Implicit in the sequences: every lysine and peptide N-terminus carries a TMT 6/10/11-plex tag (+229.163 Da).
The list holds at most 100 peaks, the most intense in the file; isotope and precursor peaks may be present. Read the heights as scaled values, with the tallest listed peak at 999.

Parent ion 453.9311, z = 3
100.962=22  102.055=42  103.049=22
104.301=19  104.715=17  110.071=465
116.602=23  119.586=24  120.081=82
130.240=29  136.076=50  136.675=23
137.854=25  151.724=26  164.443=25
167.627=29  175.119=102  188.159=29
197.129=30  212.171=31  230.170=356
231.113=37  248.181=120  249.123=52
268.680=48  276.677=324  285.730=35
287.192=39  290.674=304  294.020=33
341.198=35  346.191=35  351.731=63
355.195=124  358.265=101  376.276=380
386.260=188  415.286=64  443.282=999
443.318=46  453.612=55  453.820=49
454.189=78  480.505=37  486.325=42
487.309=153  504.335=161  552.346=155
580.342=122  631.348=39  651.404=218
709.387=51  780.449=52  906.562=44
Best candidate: GVGHEFQK [99%]
Molecular formula: C56[13C]8H100N14[15N]2O16
Monoisotopic mass: 1358.7712 Da
Bonds covered: 7 of 7
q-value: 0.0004
Precursor neutral mass: 1358.771 Da
Residues whose order the peaks leave open: none
Matched peaks: b3 = 443.282, imm. H = 110.071, y1 = 376.276, intact tag = 230.170, b4 2+ = 290.674, y3 = 651.404, b2 = 386.260, y2 = 504.335, a4 = 552.346, y2-NH3 = 487.309, b5 2+ = 355.195, b4 = 580.342, a2 = 358.265, imm. F = 120.081, a3 = 415.286, y4 = 780.449, b5 = 709.387, imm. E = 102.055, y2-H2O = 486.325, b1 = 287.192, b5-H2O 2+ = 346.191

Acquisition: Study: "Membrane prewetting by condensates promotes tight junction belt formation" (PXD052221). The sample comes from Canis lupus familiaris. Recorded for this sample: strain: MDCK-II. The digestion used trypsin. Spectra were acquired on Orbitrap Fusion Lumos.